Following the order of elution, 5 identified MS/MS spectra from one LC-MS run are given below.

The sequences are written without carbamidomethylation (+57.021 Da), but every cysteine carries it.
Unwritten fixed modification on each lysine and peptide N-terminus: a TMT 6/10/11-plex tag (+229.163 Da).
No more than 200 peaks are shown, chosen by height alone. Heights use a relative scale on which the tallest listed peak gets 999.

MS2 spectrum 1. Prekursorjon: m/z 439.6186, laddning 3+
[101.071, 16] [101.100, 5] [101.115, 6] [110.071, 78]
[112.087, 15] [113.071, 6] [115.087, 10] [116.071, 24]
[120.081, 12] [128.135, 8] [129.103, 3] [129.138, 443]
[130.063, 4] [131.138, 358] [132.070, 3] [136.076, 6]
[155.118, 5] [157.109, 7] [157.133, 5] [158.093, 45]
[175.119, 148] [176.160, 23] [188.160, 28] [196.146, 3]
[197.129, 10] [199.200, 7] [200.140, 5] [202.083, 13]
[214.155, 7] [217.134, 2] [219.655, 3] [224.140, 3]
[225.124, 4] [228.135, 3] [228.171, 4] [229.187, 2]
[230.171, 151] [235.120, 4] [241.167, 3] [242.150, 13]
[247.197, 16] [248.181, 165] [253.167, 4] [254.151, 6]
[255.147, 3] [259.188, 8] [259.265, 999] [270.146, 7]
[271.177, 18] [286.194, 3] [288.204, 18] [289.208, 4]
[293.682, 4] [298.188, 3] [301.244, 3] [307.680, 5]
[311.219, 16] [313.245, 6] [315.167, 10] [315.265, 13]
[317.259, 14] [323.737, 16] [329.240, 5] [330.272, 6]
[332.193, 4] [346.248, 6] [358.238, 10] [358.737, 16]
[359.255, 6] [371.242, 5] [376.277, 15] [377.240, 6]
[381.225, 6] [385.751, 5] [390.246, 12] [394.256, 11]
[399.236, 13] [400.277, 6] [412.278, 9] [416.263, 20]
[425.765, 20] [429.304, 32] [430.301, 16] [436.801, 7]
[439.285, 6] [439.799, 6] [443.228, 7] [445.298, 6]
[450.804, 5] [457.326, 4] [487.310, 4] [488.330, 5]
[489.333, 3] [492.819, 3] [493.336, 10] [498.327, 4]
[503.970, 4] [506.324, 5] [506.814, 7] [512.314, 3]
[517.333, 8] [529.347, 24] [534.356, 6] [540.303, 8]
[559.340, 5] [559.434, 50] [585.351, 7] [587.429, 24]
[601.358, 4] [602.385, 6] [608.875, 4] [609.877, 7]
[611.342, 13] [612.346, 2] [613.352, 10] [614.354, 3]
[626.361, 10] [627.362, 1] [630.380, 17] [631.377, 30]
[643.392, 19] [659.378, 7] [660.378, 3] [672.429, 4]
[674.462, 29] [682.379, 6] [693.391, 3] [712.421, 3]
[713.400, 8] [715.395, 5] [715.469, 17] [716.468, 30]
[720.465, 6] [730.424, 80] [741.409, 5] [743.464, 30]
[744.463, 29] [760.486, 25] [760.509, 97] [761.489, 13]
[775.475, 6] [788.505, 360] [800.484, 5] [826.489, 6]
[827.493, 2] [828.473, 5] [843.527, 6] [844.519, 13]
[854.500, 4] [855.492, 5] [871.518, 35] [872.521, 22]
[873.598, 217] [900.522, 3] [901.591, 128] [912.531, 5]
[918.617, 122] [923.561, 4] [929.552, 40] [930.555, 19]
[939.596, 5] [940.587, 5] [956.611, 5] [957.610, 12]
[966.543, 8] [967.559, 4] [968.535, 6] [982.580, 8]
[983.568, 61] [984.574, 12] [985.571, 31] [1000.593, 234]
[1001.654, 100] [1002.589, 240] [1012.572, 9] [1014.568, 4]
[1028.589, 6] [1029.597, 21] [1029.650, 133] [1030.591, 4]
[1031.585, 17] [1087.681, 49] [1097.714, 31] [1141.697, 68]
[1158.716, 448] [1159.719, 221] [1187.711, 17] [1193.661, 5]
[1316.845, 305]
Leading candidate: KSNLQLR
P(correct): 99%
PTMs: only the fixed ones
Formula: C52[13C]8H107N15[15N]2O15
Error: -0.1 ppm
Share of listed intensity explained: 42%
Backbone bonds with an ion: 6 of 6
Taxon: Bacillus subtilis
Precursor neutral mass: 1315.834 Da
Fragment assignments:
101.071,immonium Q
112.087,immonium R-NH3
128.135,tag reporter
129.138,tag reporter
131.138,tag reporter
157.109,y1-H2O
158.093,y1-NH3
175.119,y1
230.171,cleaved tag
271.177,y2-NH3
288.204,y2
289.208,y2 isotope
315.167,int. SNL
385.751,b3-H2O++
399.236,y3-NH3
416.263,y3
443.228,int. SNLQ
506.324,b5-H2O++
506.814,b5-NH3++
529.347,y4
559.434,a1
587.429,b1
626.361,y5-NH3
627.362,y5-NH3 isotope
643.392,y5
674.462,b2
713.400,y6-NH3
730.424,y6
760.509,a3
788.505,b3
873.598,a4
901.591,b4
1001.654,a5
1029.650,b5
1316.845,prec

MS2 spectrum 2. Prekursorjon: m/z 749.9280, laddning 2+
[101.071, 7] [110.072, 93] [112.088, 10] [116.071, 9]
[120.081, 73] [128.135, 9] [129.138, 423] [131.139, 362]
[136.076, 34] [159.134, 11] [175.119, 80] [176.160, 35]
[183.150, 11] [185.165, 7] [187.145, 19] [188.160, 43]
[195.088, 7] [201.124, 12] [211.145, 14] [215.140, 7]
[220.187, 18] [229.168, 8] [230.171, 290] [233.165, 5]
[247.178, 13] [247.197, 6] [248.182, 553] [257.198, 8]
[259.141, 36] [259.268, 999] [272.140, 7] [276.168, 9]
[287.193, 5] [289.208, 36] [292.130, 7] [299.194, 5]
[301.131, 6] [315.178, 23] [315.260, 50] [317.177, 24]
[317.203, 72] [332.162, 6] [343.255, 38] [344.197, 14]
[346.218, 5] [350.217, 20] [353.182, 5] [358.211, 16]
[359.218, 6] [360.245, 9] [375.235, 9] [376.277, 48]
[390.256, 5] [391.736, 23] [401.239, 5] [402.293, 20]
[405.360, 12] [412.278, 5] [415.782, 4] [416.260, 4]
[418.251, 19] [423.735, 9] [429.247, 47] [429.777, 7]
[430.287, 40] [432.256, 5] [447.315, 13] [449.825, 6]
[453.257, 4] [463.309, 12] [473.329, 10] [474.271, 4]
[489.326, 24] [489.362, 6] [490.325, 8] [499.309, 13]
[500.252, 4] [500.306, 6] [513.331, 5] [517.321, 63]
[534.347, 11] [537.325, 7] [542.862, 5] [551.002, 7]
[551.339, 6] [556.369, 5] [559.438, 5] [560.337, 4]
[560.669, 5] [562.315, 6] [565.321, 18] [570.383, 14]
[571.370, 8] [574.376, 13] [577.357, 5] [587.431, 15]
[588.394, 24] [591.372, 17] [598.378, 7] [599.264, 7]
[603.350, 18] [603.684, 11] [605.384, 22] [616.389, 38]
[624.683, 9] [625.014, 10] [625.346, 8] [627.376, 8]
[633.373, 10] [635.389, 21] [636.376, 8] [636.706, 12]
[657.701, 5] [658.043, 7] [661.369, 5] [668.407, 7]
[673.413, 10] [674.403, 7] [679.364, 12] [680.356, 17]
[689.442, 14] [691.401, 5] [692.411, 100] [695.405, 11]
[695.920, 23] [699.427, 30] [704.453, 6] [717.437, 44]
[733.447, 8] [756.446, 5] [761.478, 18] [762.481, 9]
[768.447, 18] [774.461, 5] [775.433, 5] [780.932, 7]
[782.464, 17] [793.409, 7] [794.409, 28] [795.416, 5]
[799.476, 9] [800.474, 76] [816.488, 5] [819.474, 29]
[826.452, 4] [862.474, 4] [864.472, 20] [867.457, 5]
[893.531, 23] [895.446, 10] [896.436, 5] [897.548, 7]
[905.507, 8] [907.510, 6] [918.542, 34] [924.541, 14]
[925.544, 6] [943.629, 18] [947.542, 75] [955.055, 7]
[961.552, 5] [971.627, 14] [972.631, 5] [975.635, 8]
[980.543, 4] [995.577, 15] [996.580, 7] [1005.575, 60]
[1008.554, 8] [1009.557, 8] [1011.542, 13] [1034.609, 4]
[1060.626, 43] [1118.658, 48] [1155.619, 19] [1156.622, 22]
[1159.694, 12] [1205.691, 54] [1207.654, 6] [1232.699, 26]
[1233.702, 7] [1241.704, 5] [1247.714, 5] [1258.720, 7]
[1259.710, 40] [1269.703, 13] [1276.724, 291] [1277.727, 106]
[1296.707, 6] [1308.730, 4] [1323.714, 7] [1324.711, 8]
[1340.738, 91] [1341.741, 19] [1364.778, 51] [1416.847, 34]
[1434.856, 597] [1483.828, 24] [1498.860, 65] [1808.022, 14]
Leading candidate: SLSVTM[Oxidation]FLVTR
P(correct): 90%
PTMs: oxidation on M6
Formula: C64[13C]4H116N15[15N]O19S
Error: -0.9 ppm
Share of listed intensity explained: 33%
Backbone bonds with an ion: 10 of 10
Taxon: Bacillus subtilis
Precursor neutral mass: 1497.841 Da
Fragment assignments:
112.088,immonium R-NH3
120.081,immonium F
128.135,tag reporter
129.138,tag reporter
131.139,tag reporter
175.119,y1
230.171,cleaved tag
259.141,y2-NH3
276.168,y2
289.208,a1
317.203,b1
358.211,y3-NH3
359.218,y3-NH3 isotope
375.235,y3
402.293,a2
412.278,b2-H2O
430.287,b2
489.326,a3
490.325,a3 isotope
499.309,b3-H2O
517.321,b3
588.394,a4
598.378,b4-H2O
616.389,b4
635.389,y5
689.442,a5
699.427,b5-H2O
717.437,b5
800.474,b6-CH4SO
819.474,y7-CH4SO
864.472,b6
918.542,y8-CH4SO
947.542,b7-CH4SO
1005.575,y9-CH4SO
1011.542,b7
1060.626,b8-CH4SO
1118.658,y10-CH4SO
1159.694,b9-CH4SO
1205.691,b9-H2O
1498.860,prec

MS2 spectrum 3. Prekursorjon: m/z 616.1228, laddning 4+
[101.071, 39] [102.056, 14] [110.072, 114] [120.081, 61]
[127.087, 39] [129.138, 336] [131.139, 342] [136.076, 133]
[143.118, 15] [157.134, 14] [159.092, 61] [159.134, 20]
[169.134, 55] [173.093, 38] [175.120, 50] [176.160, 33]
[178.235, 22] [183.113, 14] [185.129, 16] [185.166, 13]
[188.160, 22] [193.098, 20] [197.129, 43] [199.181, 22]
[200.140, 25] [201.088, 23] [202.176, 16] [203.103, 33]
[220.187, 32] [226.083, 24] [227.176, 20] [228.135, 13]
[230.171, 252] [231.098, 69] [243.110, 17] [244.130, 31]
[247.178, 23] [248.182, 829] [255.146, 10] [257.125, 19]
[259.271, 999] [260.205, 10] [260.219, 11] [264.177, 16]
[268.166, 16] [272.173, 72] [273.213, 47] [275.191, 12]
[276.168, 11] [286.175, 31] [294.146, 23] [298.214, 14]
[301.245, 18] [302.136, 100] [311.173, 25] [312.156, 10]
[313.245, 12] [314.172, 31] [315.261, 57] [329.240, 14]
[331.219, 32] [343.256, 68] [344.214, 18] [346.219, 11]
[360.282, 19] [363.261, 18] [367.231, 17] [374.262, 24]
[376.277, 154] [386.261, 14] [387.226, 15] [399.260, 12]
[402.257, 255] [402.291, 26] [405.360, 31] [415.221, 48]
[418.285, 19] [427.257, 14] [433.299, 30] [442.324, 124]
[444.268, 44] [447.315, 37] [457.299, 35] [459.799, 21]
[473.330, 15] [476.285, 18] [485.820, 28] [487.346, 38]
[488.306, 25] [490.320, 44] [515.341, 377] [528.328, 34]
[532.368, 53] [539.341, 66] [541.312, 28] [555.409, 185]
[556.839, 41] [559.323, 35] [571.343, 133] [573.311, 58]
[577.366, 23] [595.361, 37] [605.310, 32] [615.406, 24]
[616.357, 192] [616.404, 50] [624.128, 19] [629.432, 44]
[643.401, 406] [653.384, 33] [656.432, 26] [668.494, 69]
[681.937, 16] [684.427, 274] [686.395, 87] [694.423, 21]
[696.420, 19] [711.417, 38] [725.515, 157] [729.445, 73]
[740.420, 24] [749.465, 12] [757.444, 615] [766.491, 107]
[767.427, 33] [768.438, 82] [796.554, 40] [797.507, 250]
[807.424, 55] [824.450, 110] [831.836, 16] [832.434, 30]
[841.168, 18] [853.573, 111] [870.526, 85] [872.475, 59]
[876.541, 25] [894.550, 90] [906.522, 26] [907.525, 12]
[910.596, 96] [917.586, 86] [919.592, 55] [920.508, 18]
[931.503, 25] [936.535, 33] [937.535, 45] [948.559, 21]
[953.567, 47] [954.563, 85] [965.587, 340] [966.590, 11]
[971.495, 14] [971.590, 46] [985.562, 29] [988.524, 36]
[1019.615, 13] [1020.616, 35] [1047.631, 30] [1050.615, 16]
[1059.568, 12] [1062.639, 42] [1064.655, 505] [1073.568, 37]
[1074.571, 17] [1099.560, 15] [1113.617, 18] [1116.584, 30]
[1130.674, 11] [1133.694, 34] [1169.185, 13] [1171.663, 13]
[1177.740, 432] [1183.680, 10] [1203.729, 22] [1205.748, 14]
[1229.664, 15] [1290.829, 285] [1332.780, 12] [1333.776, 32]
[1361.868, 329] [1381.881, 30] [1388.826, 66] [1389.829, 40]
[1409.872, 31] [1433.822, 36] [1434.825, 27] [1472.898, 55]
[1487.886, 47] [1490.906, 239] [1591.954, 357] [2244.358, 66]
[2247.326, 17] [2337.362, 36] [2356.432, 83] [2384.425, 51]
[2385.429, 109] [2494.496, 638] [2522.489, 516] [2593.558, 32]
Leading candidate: TALQNITEALIVAQHKPR
P(correct): 99%
PTMs: only the fixed ones
Formula: C104[13C]8H191N29[15N]2O30
Error: +1.6 ppm
Share of listed intensity explained: 40%
Backbone bonds with an ion: 17 of 17
Taxon: Bacillus subtilis
Precursor neutral mass: 2460.462 Da
Fragment assignments:
101.071,immonium Q
102.056,immonium E
110.072,immonium H
129.138,tag reporter
131.139,tag reporter
175.120,y1
230.171,cleaved tag
255.146,y2-NH3
272.173,y2
298.214,int. ALI
302.136,int. TEA
314.172,int. EAL
331.219,b1
374.262,a2
402.257,b2
415.221,int. ITEA
427.257,int. EALI
487.346,a3
515.341,b3
615.406,a4
629.432,y3
643.401,b4
694.423,int. AQHK
729.445,a5
740.420,b5-NH3
749.465,y4-NH3
757.444,b5
766.491,y4
870.526,b6
894.550,y5
948.559,y6-NH3
953.567,b7-H2O
965.587,y6
966.590,y6 isotope
1047.631,y7-NH3
1064.655,y7
1171.663,b9
1177.740,y8
1290.829,y9
1361.868,y10
1472.898,y11-H2O
1490.906,y11
1591.954,y12

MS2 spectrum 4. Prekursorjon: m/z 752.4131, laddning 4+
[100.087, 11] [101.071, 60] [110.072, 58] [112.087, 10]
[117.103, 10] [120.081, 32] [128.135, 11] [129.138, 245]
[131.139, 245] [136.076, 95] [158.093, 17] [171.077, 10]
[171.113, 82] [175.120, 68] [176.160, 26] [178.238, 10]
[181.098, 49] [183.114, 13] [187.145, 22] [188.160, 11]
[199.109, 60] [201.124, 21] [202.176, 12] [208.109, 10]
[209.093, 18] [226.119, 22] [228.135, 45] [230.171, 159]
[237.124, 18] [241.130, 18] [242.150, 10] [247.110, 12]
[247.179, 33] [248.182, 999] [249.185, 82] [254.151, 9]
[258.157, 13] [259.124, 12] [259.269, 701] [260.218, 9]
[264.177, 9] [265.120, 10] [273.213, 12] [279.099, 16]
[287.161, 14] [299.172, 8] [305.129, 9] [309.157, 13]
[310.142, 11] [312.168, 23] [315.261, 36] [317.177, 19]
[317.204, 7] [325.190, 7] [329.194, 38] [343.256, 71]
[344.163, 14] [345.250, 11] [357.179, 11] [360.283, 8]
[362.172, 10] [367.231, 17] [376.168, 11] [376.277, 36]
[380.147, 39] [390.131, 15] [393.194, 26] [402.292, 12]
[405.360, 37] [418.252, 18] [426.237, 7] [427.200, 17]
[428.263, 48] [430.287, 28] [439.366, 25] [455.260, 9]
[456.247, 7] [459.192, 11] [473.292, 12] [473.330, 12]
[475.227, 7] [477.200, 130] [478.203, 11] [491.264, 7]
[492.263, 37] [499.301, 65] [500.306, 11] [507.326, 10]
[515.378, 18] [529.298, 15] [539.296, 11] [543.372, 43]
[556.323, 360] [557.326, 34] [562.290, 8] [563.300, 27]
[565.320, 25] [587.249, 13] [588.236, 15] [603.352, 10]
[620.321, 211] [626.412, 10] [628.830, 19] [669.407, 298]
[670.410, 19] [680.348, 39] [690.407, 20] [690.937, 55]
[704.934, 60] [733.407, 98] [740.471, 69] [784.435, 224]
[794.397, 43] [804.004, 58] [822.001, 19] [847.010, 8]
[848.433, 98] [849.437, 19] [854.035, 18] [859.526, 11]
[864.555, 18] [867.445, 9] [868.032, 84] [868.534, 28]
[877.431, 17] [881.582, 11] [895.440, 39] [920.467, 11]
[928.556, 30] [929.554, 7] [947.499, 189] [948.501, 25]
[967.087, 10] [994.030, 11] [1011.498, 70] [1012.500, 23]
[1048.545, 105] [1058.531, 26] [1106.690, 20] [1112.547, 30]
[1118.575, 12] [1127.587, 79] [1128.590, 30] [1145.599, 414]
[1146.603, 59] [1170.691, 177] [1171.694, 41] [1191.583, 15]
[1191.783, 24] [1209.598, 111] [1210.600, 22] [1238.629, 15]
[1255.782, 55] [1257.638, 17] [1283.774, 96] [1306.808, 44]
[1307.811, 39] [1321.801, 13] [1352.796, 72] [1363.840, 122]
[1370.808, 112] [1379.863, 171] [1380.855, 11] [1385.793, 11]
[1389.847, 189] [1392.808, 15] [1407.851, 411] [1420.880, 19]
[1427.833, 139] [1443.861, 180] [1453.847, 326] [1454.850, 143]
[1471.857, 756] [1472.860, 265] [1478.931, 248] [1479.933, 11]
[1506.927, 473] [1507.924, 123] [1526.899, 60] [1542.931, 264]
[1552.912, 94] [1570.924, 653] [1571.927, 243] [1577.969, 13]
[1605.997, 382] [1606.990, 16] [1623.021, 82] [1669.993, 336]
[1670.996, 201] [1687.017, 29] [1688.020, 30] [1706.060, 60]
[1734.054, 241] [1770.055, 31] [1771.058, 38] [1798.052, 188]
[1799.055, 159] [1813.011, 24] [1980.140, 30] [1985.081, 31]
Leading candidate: LSLM[Oxidation]VRPQLSTVVQPTYDIGAVAM[Oxidation]R
P(correct): 99%
PTMs: oxidation on M4 and oxidation on M24
Formula: C129[13C]4H225N34[15N]O39S2
Error: -0.4 ppm
Share of listed intensity explained: 68%
Backbone bonds with an ion: 21 of 24
Taxon: Bacillus subtilis
Precursor neutral mass: 3005.623 Da
Fragment assignments:
101.071,immonium Q
112.087,immonium R-NH3
128.135,tag reporter
129.138,tag reporter
131.139,tag reporter
136.076,immonium Y
158.093,y1-NH3
175.120,y1
228.135,int. GAV
230.171,cleaved tag
242.150,int. IGA
258.157,y2-CH4SO
299.172,int. GAVA
305.129,y2-NH3
315.261,a1
325.190,int. VQP
329.194,y3-CH4SO
343.256,b1
344.163,int. PTY-H2O
357.179,int. DIGA
362.172,int. PTY
376.168,y3-NH3
380.147,int. TYD
393.194,y3
402.292,a2
426.237,int. PQLS
428.263,y4-CH4SO
430.287,b2
473.292,b6++
477.200,int. PTYD
478.203,int. PTYD isotope
492.263,y4
499.301,y5-CH4SO
500.306,y5-CH4SO isotope
515.378,a3
543.372,b3
556.323,y6-CH4SO
557.326,y6-CH4SO isotope
563.300,y5
620.321,y6
626.412,b4-CH4SO
669.407,y7-CH4SO
670.410,y7-CH4SO isotope
690.407,b4
733.407,y7
784.435,y8-CH4SO
848.433,y8
849.437,y8 isotope
881.582,b6-CH4SO
928.556,b6-NH3
929.554,b6-NH3 isotope
947.499,y9-CH4SO
948.501,y9-CH4SO isotope
1011.498,y9
1012.500,y9 isotope
1048.545,y10-CH4SO
1106.690,b8-CH4SO
1112.547,y10
1145.599,y11-CH4SO
1146.603,y11-CH4SO isotope
1170.691,b8
1171.694,b8 isotope
1191.583,y11-H2O
1209.598,y11
1210.600,y11 isotope
1255.782,a9
1283.774,b9
1306.808,b10-CH4SO
1307.811,b10-CH4SO isotope
1352.796,b10-H2O
1370.808,b10
1407.851,b11-CH4SO
1443.861,a11
1453.847,b11-H2O
1454.850,b11-H2O isotope
1471.857,b11
1472.860,b11 isotope
1506.927,b12-CH4SO
1507.924,b12-CH4SO isotope
1542.931,a12
1552.912,b12-H2O
1570.924,b12
1571.927,b12 isotope
1605.997,b13-CH4SO
1606.990,b13-CH4SO isotope
1669.993,b13
1670.996,b13 isotope
1734.054,b14-CH4SO
1770.055,a14
1771.058,a14 isotope
1798.052,b14
1799.055,b14 isotope

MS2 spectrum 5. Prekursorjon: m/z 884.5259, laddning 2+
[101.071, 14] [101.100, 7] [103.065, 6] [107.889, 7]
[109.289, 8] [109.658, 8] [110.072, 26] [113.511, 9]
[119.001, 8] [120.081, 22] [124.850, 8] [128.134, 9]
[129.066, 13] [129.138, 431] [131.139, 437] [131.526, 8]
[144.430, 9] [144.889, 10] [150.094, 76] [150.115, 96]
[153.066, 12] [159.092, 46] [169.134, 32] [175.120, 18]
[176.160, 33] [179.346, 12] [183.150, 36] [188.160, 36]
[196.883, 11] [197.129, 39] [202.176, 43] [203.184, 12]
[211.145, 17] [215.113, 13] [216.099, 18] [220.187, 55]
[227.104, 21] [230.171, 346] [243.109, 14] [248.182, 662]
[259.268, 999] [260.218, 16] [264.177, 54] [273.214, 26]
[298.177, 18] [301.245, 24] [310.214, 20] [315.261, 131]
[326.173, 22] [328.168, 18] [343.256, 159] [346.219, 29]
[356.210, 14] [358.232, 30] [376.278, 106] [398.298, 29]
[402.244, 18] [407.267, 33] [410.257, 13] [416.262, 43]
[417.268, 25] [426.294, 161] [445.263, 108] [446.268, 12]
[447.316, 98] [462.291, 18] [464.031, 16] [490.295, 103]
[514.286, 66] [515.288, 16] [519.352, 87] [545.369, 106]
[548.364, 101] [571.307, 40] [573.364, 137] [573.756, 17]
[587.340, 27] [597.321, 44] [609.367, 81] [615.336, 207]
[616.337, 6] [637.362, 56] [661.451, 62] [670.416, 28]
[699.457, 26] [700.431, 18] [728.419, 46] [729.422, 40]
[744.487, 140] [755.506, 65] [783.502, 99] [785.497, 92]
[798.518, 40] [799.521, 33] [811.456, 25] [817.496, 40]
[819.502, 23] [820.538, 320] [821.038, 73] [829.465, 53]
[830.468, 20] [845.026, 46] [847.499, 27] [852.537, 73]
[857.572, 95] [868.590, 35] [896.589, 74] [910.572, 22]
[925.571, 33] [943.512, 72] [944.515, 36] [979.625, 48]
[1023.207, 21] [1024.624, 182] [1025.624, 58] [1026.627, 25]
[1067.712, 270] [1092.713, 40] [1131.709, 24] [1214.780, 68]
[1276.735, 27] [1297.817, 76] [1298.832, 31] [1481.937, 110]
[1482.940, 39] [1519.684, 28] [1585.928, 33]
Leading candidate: LM[Oxidation]FPILM[Oxidation]LTAK
P(correct): 90%
PTMs: oxidation on M2 and oxidation on M7
Formula: C77[13C]8H144N14[15N]2O19S2
Error: -4.1 ppm
Share of listed intensity explained: 38%
Backbone bonds with an ion: 8 of 10
Taxon: Bacillus subtilis
Precursor neutral mass: 1767.037 Da
Fragment assignments:
120.081,immonium F
128.134,tag reporter
129.138,tag reporter
131.139,tag reporter
230.171,cleaved tag
315.261,a1
343.256,b1
376.278,y1
426.294,b2-CH4SO
447.316,y2
490.295,b2
548.364,y3
573.364,b3-CH4SO
609.367,a3
637.362,b3
661.451,y4
670.416,b4-CH4SO
744.487,y5-CH4SO
783.502,b5-CH4SO
819.502,a5
847.499,b5
852.537,prec-CH4SO++
857.572,y6-CH4SO
896.589,b6-CH4SO
1067.712,y8-CH4SO
1131.709,y8
1214.780,y9-CH4SO

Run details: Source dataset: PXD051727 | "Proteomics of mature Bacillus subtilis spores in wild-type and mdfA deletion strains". Species: Bacillus subtilis PY79. Sample details: strain: PY79; material: mature spores; extract: high pH reversed-phase peptide fraction; fraction: 8. Digestion: trypsin. The instrument in this experiment was Orbitrap Fusion.